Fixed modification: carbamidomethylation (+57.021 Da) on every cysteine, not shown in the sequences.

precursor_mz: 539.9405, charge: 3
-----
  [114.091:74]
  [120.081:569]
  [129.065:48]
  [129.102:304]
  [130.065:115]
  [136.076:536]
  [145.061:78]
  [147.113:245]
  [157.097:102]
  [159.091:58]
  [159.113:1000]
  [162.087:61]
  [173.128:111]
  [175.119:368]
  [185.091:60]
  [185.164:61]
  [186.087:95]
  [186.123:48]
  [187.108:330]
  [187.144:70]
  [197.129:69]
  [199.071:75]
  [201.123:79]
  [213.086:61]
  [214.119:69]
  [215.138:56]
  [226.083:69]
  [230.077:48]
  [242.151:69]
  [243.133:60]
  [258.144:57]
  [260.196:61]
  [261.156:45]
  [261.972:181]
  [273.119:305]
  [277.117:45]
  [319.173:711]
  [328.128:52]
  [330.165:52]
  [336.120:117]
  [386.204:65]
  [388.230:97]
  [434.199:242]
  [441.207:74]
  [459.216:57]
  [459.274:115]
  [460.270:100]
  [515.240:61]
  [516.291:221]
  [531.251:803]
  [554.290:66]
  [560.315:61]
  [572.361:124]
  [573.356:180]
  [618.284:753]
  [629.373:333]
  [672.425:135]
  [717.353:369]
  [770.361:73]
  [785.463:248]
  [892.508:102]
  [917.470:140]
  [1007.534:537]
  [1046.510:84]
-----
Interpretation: SVSGQIESLVSPDGSR
Probability correct: 0.99
Mods: none; Chemical formula: C66H112N20O27; Explained intensity: 54%; Bonds covered: 10 of 15; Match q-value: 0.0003; Taxon: Canis lupus; Residues whose order the peaks leave open: S1-V2, S3-Q5, S8-L9, G14-S15
Fragment annotation: 145.061 internal SG | 157.097 internal SP-28 | 159.113 a2 | 173.128 internal SL-28 | 175.119 y1 | 185.091 internal SP | 186.087 internal GQ | 187.108 b2 | 201.123 internal SL | 213.086 internal PD | 215.138 internal IE-28 | 242.151 internal QI | 243.133 internal IE | 273.119 internal SGQ | 319.173 y3 | 330.165 internal IES | 386.204 internal SGQI | 434.199 y4 | 441.207 b5-18 | 459.216 b5 | 515.240 y10-17(2+) | 531.251 y5 | 554.290 b6-18 | 618.284 y6 | 717.353 y7 | 770.361 b8-18 | 917.470 y9 | 1046.510 y10

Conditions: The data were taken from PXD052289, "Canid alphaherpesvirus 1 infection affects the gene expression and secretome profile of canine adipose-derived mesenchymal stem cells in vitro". The biological source of the sample is Canis lupus familiaris. Conditioned DMEM low glucose collected 48 h after infection (MOI 0.5) or mock; DTT/iodoacetamide, TCA/deoxycholate precipitation, trypsin digestion; EASY-nLC 1200 2 h gradient, Q Exactive Plus DDA top12; spectral counting. Recorded for this sample: material: secretome (conditioned medium) of adipose-derived mesenchymal stem cells; medium: DMEM low glucose. Peptides were produced with trypsin as the protease. The spectra were recorded on Q Exactive Plus.